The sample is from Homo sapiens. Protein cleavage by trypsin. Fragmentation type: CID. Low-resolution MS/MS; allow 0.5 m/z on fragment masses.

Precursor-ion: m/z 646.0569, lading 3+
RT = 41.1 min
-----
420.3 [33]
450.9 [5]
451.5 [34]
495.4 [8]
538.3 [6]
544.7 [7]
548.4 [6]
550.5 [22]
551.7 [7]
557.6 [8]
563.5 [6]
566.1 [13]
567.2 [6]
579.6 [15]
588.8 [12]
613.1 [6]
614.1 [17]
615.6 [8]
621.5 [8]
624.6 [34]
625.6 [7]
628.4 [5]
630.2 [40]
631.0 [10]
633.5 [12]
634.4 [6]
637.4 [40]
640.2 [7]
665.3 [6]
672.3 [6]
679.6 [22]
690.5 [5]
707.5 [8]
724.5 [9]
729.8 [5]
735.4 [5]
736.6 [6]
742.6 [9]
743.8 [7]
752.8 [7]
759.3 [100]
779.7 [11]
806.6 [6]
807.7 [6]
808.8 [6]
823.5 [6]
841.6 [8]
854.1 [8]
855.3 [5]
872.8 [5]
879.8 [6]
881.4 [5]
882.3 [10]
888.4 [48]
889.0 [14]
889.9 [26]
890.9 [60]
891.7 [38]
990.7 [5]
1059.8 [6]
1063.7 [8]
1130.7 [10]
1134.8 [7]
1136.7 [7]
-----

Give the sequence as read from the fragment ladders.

Converting the precursor at m/z 646.0569 (3+) to neutral mass gives 1935.149 Da.

Beginning at water plus a proton (19.018), read the y ions from the C-terminus:
y1 451.5: +432.5 = K(+304.21)
y2 579.6: +128.1 = Q
y3 707.5: +127.9 = Q
y4 806.6: +99.1 = V
y6 990.7: +184.1 = possibly A + L/I, or P + S
From the end of the y ladder to the whole peptide (MH+): 945.5 = residues left unassigned

Reading from the N-terminal end, the b series starts at a proton (1.007):
b1 420.3: +419.3 = D with the terminal +304.21
b ion 1059.8: +639.5 = residues left unassigned
b ion 1130.7: +70.9 = A

The complement of y 990.7 lies 526.2 from b 420.3: residues left unassigned
The complement of y 990.7 lies 113.3 from b 1059.8: L/I

Reading, N- to C-terminus: [TMTpro]-D[gap 526.2]LAVQQK[TMTpro] (unresolved stretches are given as masses). L = Leu or Ile.

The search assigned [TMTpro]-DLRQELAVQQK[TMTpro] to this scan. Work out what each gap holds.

LRQE weighs 526.286, for the gap of 526.2.
The whole peptide comes to 1935.140 Da, against 1935.149 measured.

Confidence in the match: 0.98
Peak annotations:
ion	m/z
b1	420.3
y1	451.5
b7^2	566.1
y2	579.6
y8^2	624.6
b9^2	679.6
y3-NH3	690.5
y3	707.5
y10^2	759.3
y4	806.6
y6	990.7
b6	1059.8
b7	1130.7